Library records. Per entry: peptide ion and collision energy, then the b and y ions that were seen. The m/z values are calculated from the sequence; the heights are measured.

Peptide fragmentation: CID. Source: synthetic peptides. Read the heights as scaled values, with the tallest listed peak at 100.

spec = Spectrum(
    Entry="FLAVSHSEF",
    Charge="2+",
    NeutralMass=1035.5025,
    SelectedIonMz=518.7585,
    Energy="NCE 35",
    mz_array=[776.357, 261.160, 871.431, 436.219, 606.252, 705.320, 166.086, 332.197, 445.224, 431.265, 371.698, 353.164, 742.388, 889.441, 388.682, 382.161, 655.356, 295.129],
    intensity_array=[100, 37, 36, 33, 24, 19, 16, 16, 12, 9, 7, 6, 5, 4, 3, 2, 2, 1],
    assignment=["y7", "b2", "b8", "b8^2+", "y5", "y6", "y1", "b3", "y8^2+", "b4", "b7^2+", "y6^2+", "b7", "y8", "y7^2+", "y3", "b6", "y2"]
)

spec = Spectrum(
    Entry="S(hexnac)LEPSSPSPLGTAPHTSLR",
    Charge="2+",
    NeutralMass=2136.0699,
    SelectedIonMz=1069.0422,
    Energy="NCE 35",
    mz_array=[802.923, 710.394, 1333.722, 867.444, 1149.637, 939.501, 781.432, 710.881, 1420.754, 1604.839, 804.362, 476.283, 667.365, 882.479, 1236.670, 1962.965, 923.987, 1052.585],
    intensity_array=[100, 24, 17, 14, 10, 9, 7, 6, 4, 4, 3, 2, 2, 2, 2, 2, 1, 1],
    assignment=["y16^2+", "y6", "y13", "y17^2+", "y11", "y9", "y7", "y14^2+", "y14", "y16", "b6", "y4", "y13^2+", "y8", "y12", "b18", "y18^2+", "y10"]
)

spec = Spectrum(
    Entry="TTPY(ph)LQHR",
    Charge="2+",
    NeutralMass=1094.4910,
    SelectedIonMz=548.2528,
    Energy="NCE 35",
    mz_array=[447.205, 893.403, 175.119, 203.103, 440.236, 497.729],
    intensity_array=[100, 14, 2, 2, 2, 2],
    assignment=["y6^2+", "y6", "y1", "b2", "y3", "y7^2+"]
)

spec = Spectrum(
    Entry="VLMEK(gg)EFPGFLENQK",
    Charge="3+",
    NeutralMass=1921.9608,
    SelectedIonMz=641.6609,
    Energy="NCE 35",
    mz_array=[466.745, 855.911, 540.280, 991.492, 790.391, 932.484, 631.341, 518.257, 496.250, 703.363, 725.870, 835.431, 844.423, 912.453, 213.160, 389.214, 473.243, 778.409, 573.287, 604.801, 715.381, 767.884, 544.776, 344.200, 888.935, 316.174, 824.906, 1079.552, 1145.566, 646.821],
    intensity_array=[100, 100, 41, 37, 35, 31, 23, 21, 16, 15, 14, 14, 14, 13, 12, 11, 9, 9, 7, 7, 7, 7, 6, 3, 3, 2, 2, 2, 2, 1],
    assignment=["y8^2+", "y13^2+", "y9^2+", "b7", "y12^2+", "y8", "y5", "y4", "b7^2+", "b11^2+", "y11^2+", "y7", "b6", "y14^2+", "b2", "y3", "b4", "y6", "b9^2+", "y10^2+", "b5", "b12^2+", "b8^2+", "b3", "b14^2+", "y5^2+", "b13^2+", "y9", "b9", "b10^2+"]
)

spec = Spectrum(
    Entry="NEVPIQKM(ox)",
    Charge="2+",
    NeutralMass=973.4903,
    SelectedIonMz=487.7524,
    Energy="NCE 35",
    mz_array=[632.344, 343.161, 244.093, 731.412, 294.148, 316.675, 422.207, 681.357, 166.053, 366.210, 405.229, 809.452, 430.731, 440.214, 553.298],
    intensity_array=[100, 69, 30, 26, 5, 3, 3, 3, 2, 2, 2, 2, 1, 1, 1],
    assignment=["y5", "b3", "b2", "y6", "y2", "y5^2+", "y3", "b6", "y1", "y6^2+", "b7^2+", "b7", "y7^2+", "b4", "b5"]
)

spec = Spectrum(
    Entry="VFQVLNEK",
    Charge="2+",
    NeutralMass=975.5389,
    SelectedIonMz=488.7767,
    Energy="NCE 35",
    mz_array=[730.409, 602.351, 247.144, 390.198, 503.282, 375.203, 587.355, 474.271, 365.708, 439.243, 877.478, 276.155, 701.398, 830.441],
    intensity_array=[100, 44, 32, 27, 25, 24, 16, 14, 12, 8, 6, 5, 2, 2],
    assignment=["y6", "y5", "b2", "y3", "y4", "b3", "b5", "b4", "y6^2+", "y7^2+", "y7", "y2", "b6", "b7"]
)

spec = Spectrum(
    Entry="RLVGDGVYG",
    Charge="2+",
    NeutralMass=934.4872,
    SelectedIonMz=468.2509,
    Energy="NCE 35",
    mz_array=[697.399, 430.735, 239.103, 349.203, 369.261, 567.241, 395.193, 541.309],
    intensity_array=[100, 97, 56, 3, 3, 3, 2, 2],
    assignment=["b7", "b8^2+", "y2", "b7^2+", "b3", "y6", "y4", "b5"]
)

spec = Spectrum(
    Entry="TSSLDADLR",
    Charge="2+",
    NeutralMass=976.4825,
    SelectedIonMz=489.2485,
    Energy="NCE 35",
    mz_array=[789.410, 589.294, 288.203, 189.087, 690.294, 702.378, 474.267, 395.209, 389.203, 403.230, 504.230, 438.725, 175.119, 276.119, 575.267, 803.378, 876.442],
    intensity_array=[100, 73, 41, 26, 26, 26, 24, 17, 12, 12, 10, 7, 6, 4, 3, 3, 3],
    assignment=["y7", "y5", "y2", "b2", "b7", "y6", "y4", "y7^2+", "b4", "y3", "b5", "y8^2+", "y1", "b3", "b6", "b8", "y8"]
)